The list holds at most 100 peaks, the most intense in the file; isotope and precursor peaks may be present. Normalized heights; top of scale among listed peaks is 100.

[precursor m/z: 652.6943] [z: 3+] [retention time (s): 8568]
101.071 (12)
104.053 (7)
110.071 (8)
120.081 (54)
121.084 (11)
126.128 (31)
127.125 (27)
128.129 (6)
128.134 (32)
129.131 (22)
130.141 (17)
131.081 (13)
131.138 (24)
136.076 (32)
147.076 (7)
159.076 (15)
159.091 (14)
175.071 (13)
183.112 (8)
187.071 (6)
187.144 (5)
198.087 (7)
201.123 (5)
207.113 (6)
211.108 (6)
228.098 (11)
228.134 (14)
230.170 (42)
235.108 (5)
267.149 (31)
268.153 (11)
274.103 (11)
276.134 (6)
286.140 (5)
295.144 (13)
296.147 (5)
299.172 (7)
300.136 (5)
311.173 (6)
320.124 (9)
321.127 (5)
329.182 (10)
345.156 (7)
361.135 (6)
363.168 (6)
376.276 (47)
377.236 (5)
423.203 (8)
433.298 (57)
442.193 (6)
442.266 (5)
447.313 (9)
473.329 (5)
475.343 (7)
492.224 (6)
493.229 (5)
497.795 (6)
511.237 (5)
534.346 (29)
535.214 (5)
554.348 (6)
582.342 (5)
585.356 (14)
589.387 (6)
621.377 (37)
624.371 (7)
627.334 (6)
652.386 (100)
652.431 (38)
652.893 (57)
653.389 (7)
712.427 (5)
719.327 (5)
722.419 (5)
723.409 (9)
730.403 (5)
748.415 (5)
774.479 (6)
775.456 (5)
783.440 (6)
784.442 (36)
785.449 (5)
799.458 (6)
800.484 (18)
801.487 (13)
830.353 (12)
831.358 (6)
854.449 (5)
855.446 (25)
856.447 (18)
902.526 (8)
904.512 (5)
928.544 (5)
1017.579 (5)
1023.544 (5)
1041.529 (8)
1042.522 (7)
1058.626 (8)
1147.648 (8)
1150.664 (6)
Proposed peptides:
* LNTILNAMSTIYSTGK(tmt) | 99%
Modified residues: a TMT 6/10/11-plex tag on K16 | Chemical formula: C83[13C]4H147N20[15N]O27S | Calculated monoisotopic mass: 1955.0601 Da | Precursor mass error: +0.5 ppm | Backbone bonds with an ion: 8 of 15 | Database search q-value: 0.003
What each peak is: 104.05 imm. M, 126.13 reporter, 127.13 reporter, 128.13 reporter, 128.13 reporter, 129.13 reporter, 130.14 reporter, 131.14 reporter, 136.08 imm. Y, 211.11 b(2)-NH3, 228.13 b(2), 230.17 whole tag, 299.17 internal-LNA, 311.17 b(3)-H2O, 329.18 b(3), 376.28 y(1), 433.30 y(2), 442.27 b(4), 534.35 y(3), 621.38 y(4), 722.42 b(7)-H2O, 723.41 b(7)-NH3, 784.44 y(5), 785.45 y(5)+i, 854.45 b(8)-NH3

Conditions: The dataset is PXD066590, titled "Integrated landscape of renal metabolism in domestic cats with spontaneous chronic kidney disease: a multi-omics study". The sample under study is from Felis catus. Experimental condition: material: kidney medulla. Proteolysis: trypsin. MS instrument: Orbitrap Fusion Lumos.